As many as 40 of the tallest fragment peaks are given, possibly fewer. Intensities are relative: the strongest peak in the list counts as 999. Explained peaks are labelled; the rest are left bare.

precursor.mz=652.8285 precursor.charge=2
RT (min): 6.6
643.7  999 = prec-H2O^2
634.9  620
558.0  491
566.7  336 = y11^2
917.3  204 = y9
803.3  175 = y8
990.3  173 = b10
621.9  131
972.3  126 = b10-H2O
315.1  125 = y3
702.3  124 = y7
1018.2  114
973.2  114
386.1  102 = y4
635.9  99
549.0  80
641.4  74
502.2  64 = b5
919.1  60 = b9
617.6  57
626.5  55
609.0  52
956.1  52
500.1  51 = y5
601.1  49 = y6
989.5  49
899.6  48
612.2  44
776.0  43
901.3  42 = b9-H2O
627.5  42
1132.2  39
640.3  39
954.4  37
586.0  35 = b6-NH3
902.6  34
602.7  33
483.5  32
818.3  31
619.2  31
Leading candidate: TANTNTTTNAPAK
Probability correct: 0.99
Could also be: none close
Modifications: none
Chemical formula: C52H89N17O22
Explained intensity: 52%
Bond coverage: 8 of 12
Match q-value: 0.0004
Source protein: Translation initiation factor IF-2 (infB, A0A2T5IKA0)
Position in protein: 167-179
Protein's organism: Trichococcus patagoniensis
Stretches of unproven order: T1-A2, N3-T4, P11-K13

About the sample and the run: This sample is of Trichococcus patagoniensis origin. Sample conditions: strain: DSM 18806T; material: cells; treatment: growth at 0 °C; extract: French press lysate, in-gel tryptic digest; fraction: gel slice b. Proteins were digested with trypsin. The spectra come from LTQ Orbitrap, and fragmentation was by CID. Fragment masses are of low resolution, good to about 0.5 m/z.